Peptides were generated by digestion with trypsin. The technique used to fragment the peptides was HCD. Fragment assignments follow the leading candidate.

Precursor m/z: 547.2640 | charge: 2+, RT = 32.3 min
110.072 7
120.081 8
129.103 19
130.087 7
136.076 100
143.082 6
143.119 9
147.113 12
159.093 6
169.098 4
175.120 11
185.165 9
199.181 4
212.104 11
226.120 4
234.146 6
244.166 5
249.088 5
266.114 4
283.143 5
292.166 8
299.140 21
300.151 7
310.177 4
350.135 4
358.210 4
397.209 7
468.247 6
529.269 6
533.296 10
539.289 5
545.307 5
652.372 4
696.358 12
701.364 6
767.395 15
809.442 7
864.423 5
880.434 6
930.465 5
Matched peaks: 147.113 is y1 +K, 310.177 is y2 +Y, 397.209 is y3 +S, 468.247 is y4 +A, 539.289 is y5 +A, 652.372 is y6 +L, 767.395 is y7 +D, 930.465 is y8 +Y, 129.103 is y1-H2O, 130.087 is y1-NH3, 292.166 is y2-H2O, 299.140 is a2, 143.082 is internal-AA, 136.076 is immonium Y
Best match: YYDLAASYK (99%)
Modifications: none | Chemical formula: C52H72N10O16 | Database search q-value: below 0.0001
Probably co-isolated: NPALYGELSK, charge 2, m/z 546.29; its peaks: 212.104 is b2, 234.146 is y2, 283.143 is b3, 533.296 is y5, 696.358 is y6, 809.442 is y7